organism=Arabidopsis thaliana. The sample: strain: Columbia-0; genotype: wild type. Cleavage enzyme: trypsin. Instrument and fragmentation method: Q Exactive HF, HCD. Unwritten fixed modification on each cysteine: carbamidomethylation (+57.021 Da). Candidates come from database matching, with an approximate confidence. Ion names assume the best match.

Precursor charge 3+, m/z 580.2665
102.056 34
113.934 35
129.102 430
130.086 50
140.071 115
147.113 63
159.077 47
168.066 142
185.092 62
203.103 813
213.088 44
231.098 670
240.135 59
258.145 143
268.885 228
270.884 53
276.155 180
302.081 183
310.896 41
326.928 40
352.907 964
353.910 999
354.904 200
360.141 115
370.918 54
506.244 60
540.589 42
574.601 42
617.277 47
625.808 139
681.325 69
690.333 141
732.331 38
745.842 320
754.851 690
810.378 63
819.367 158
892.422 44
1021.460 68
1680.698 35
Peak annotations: Imm-E = 102.056, y1-H2O = 129.102, y1-NH3 = 130.086, y1 = 147.113, y3++ = 203.103, b2-H2O = 213.088, b2 = 231.098, y2-H2O = 258.145, y2 = 276.155, b3 = 360.141, y4 = 506.244, precursor-NH3+++ = 574.601, b10++ = 617.277, y10++ = 625.808, y11-H2O++ = 681.325, y11++ = 690.333, b12++ = 732.331, y12-H2O++ = 745.842, y12++ = 754.851, y13-H2O++ = 810.378, y13++ = 819.367, y7 = 892.422, y8 = 1021.460
Sequences that fit:
  TEEETKEEEKTEEK, 99%
Elemental formula: C70H115N17O34; Precursor error: -0.9 ppm; Matched intensity: 57%; Cleavages seen: 10 of 13; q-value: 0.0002; Observed mass: 1737.778 Da; Stretches of unproven order: T5-K6, E8-K10